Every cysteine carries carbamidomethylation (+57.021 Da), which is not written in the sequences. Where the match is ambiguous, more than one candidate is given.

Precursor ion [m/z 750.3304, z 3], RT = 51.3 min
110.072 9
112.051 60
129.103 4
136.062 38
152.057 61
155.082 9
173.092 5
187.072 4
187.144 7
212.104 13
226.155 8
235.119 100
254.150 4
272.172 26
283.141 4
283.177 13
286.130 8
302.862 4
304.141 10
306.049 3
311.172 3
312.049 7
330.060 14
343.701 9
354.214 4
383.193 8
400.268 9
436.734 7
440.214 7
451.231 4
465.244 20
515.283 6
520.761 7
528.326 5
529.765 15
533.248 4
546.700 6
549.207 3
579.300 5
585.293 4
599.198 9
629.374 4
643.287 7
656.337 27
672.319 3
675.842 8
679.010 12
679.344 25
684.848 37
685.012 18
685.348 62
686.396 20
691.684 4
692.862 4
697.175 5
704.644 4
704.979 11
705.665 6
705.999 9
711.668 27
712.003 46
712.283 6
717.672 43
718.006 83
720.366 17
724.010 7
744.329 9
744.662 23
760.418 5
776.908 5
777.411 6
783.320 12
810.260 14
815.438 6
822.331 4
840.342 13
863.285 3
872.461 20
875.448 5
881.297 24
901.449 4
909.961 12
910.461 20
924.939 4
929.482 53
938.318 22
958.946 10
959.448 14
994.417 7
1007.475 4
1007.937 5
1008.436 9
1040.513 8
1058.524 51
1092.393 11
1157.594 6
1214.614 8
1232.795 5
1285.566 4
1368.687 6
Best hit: HPS(+79.97)S(+79.97)QLAGPGVEGGEGTQKPR - very strong, 99%
Modifications: phosphorylation on S3 and phosphorylation on S4; Calculated mass: 2247.9675 Da; Mass error: +0.8 ppm; Bonds covered: 17 of 20; Protein: Proline-rich transmembrane protein 2 (PRRT2, Q7Z6L0); Location: 246-266; Organism: Homo sapiens
Explained peaks: 110.072 Imm-H; 155.082 internal-GP; 187.072 internal-EG; 212.104 internal-GPG; 226.155 internal-KP; 235.119 b2; 254.150 internal-PGV; 272.172 y2; 283.141 internal-AGPG; 304.141 b3-H3PO4; 311.172 internal-GPGV; 343.701 y6(2+); 354.214 internal-QKP; 383.193 internal-PGVE; 400.268 y3; 436.734 y8(2+); 440.214 internal-PGVEG; 465.244 y9(2+); 520.761 y10-H2O(2+); 528.326 y4; 529.765 y10(2+); 546.700 b10(2+); 579.300 y11(2+); 599.198 b5-H3PO4; 629.374 y5; 656.337 y13(2+); 675.842 y14-H2O(2+); 684.848 y14(2+); 686.396 y6; 697.175 b5; 704.644 y20(3+); 712.283 b6-H3PO4; 717.672 precursor-H3PO4(3+); 718.006 precursor-H3PO4(3+) M+1; 720.366 y15(2+); 744.329 precursor-H2O(3+); 744.662 precursor-NH3(3+); 776.908 y16(2+); 777.411 y16(2+) M+1; 783.320 b7-H3PO4; 810.260 b6; 815.438 y7; 840.342 b8-H3PO4; 863.285 b7-H2O; 872.461 y8; 875.448 y18-H3PO4(2+); 881.297 b7; 929.482 y9; 938.318 b8; 958.946 y19-H3PO4(2+); 959.448 y19-H3PO4(2+) M+1; 994.417 b10-H3PO4; 1007.475 y20-H3PO4(2+); 1007.937 y19(2+); 1008.436 y19(2+) M+1; 1040.513 y10-H2O; 1058.524 y10; 1092.393 b10; 1157.594 y11; 1214.614 y12; 1368.687 y14

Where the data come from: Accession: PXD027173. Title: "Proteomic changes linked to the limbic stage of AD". The sample material stems from Homo sapiens. The sample: material: brain tissue, entorhinal cortex; clinical group: Alzheimer's disease (Braak stage III-IV); extract: Fe(III)-IMAC phosphopeptide enrichment. The proteins were cleaved with trypsin. Instrument: Q Exactive HF; fragmentation: HCD.